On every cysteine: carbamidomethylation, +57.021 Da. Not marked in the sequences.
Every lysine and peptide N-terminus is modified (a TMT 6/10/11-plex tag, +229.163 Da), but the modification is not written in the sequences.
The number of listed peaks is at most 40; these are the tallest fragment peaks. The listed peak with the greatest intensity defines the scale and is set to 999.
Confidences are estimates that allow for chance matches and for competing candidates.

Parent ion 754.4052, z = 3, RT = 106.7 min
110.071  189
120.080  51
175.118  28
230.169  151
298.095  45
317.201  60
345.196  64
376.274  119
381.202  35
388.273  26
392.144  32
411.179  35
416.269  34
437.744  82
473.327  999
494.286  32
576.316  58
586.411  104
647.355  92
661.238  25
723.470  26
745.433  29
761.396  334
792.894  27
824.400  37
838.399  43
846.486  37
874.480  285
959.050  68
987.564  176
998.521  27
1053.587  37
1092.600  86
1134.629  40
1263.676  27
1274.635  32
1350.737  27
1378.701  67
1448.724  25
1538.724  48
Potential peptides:
1. ASSTANLIFEDCHIPK 99%
Precursor mass error: +0.5 ppm
Backbone bonds with an ion: 12 of 15
Protein: short-chain acyl-CoA dehydrogenase (ACADS, A0ABI7YVI9)
Position in protein: 263-278
Species: Felis catus
Measured neutral mass: 2260.194 Da
Peak annotations:
m/z 376.274: y1 +K
m/z 473.327: y2 +P
m/z 586.411: y3 +I
m/z 723.470: y4 +H
m/z 998.521: y6 +DC
m/z 1274.635: y8 +FE
m/z 576.316: b4
m/z 647.355: b5 +A
m/z 761.396: b6 +N
m/z 874.480: b7 +L
m/z 987.564: b8 +I
m/z 1134.629: b9 +F
m/z 1263.676: b10 +E
m/z 1378.701: b11 +D
m/z 1538.724: b12 +C
m/z 838.399: b13 2+ +H
m/z 846.486: a7
m/z 298.095: internal-CH
m/z 392.144: internal-FED
m/z 411.179: internal-CHI
m/z 110.071: immonium H
m/z 120.080: immonium F
m/z 230.169: cleaved tag

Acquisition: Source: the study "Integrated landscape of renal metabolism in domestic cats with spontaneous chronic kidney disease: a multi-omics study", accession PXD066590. The sample material stems from Felis catus. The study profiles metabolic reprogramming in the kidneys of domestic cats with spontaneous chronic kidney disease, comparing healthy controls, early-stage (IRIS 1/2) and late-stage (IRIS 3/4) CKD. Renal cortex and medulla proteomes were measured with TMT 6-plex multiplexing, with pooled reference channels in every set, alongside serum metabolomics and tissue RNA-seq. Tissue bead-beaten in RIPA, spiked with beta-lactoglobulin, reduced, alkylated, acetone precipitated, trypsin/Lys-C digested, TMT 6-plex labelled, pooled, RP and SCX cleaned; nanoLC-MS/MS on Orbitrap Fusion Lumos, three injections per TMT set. Recorded for this sample: material: kidney cortex. The proteins were cleaved with trypsin. Acquisition was done on Orbitrap Fusion Lumos.